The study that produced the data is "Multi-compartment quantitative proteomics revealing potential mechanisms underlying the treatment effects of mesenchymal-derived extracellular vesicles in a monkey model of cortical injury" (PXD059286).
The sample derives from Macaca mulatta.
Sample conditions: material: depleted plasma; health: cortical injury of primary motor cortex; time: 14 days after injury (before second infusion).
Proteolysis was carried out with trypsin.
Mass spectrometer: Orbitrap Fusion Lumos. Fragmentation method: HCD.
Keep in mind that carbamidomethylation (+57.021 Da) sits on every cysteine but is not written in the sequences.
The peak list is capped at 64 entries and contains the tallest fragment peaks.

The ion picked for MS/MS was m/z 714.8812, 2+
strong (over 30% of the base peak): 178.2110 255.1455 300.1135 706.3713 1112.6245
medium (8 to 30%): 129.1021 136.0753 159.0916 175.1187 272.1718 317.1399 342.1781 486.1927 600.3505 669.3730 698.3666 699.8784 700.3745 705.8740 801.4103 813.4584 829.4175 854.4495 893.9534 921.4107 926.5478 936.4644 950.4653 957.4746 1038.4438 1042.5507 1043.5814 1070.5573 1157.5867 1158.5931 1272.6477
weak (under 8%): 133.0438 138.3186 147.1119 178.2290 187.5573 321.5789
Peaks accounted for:
175.1187,y1
272.1718,y2
600.3505,y5
813.4584,y7
926.5478,y8
1112.6245,y9
317.1399,b2
829.4175,b6
957.4746,b7
1070.5573,b8
1157.5867,b9
255.1455,y2-NH3
342.1781,y3-NH3
300.1135,b2-NH3
486.1927,b3-NH3
133.0438,a1
705.8740,prec-H2O^2+
706.3713,prec-NH3^2+
159.0916,imm W
1158.5931,b9 isotope
Possible peptides:
* CRWLNVQLSPR (confidence 99%)
Modified residues: only the fixed ones
Formula: C62H101N21O16S
Calculated monoisotopic mass: 1427.7456 Da
Precursor mass error: +1.6 ppm
Backbone bonds with an ion: 8 of 10
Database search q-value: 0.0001
Precursor neutral mass: 1427.748 Da